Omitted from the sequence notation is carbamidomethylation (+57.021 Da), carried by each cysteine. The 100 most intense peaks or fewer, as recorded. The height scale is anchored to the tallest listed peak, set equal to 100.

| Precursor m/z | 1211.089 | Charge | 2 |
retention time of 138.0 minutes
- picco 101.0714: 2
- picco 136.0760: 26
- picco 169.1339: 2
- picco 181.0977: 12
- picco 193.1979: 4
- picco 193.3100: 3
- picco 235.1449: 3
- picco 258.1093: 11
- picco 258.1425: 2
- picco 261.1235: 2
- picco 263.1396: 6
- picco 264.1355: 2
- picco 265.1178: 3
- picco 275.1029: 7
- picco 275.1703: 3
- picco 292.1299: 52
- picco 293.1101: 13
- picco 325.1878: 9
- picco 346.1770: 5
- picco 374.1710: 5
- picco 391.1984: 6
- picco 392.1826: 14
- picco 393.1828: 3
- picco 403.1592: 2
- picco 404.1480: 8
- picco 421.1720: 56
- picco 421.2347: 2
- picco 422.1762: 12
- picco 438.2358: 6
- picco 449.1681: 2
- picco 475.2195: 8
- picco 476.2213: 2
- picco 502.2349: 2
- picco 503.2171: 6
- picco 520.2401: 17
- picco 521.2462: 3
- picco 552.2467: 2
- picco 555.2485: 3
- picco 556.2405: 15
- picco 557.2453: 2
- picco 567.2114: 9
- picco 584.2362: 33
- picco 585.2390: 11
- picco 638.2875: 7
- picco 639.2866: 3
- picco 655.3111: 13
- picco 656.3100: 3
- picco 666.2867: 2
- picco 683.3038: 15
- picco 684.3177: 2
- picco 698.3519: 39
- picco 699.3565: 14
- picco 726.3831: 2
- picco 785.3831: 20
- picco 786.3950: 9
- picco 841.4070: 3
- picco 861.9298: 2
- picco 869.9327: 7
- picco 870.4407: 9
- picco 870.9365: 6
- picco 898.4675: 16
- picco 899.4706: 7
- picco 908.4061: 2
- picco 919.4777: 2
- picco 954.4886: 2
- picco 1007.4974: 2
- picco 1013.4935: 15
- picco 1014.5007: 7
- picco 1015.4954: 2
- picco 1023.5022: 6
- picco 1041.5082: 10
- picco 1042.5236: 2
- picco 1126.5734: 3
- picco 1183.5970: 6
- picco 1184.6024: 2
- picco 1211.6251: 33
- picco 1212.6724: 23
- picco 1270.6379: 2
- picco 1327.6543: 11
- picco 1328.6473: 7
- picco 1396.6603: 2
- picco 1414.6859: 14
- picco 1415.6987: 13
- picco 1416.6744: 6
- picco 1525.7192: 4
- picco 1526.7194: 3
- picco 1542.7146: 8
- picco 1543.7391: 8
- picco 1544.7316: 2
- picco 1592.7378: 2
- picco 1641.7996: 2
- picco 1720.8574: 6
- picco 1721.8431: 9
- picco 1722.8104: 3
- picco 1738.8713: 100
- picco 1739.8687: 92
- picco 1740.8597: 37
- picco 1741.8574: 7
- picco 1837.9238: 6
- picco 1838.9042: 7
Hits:
* YQEYVPVQSGSGIDLSPYYQK, confident
Modified residues: none; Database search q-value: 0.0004; Organism: Gallus gallus
Identified fragments: 101.0714: Q immonium | 136.0760: Y immonium | 235.1449: int. YV-CO | 258.1093: int. QE | 258.1425: y2-NH3 | 261.1235: int. PY | 263.1396: int. YV | 264.1355: a2 | 275.1029: b2-NH3 | 275.1703: y2 | 292.1299: b2 | 325.1878: int. PVQ | 374.1710: int. EYV-H2O | 392.1826: int. EYV | 393.1828: int. EYV 13C | 403.1592: b3-H2O | 404.1480: b3-NH3 | 421.1720: b3 | 422.1762: b3 13C | 438.2358: y3 | 520.2401: int. QEYV | 521.2462: int. QEYV 13C | 552.2467: int. PYYQ | 556.2405: a4 | 557.2453: a4 13C | 567.2114: b4-NH3 | 584.2362: b4 | 585.2390: b4 13C | 655.3111: a5 | 656.3100: a5 13C | 666.2867: b5-NH3 | 683.3038: b5 | 698.3519: y5 | 699.3565: y5 13C | 785.3831: y6 | 869.9327: y16++ | 870.4407: y16++ 13C | 870.9365: y16++ 13C2 | 898.4675: y7 | 899.4706: y7 13C | 919.4777: y17++ | 1007.4974: b8 | 1013.4935: y8 | 1014.5007: y8 13C | 1015.4954: y8 13C2 | 1126.5734: y9 | 1183.5970: y10 | 1184.6024: y10 13C | 1270.6379: y11 | 1327.6543: y12 | 1328.6473: y12 13C | 1396.6603: y13-H2O | 1414.6859: y13 | 1415.6987: y13 13C | 1525.7192: y14-NH3 | 1526.7194: y14-NH3 13C | 1641.7996: y15 | 1720.8574: y16-H2O | 1721.8431: y16-NH3 | 1738.8713: y16 | 1739.8687: y16 13C | 1740.8597: y16 13C2 | 1741.8574: y16 13C3 | 1837.9238: y17

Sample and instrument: Sample details: organism: Gallus gallus; fraction: high-pH fraction 7. The proteins were cleaved with trypsin. Spectra were acquired by HCD fragmentation; the instrument was Q Exactive.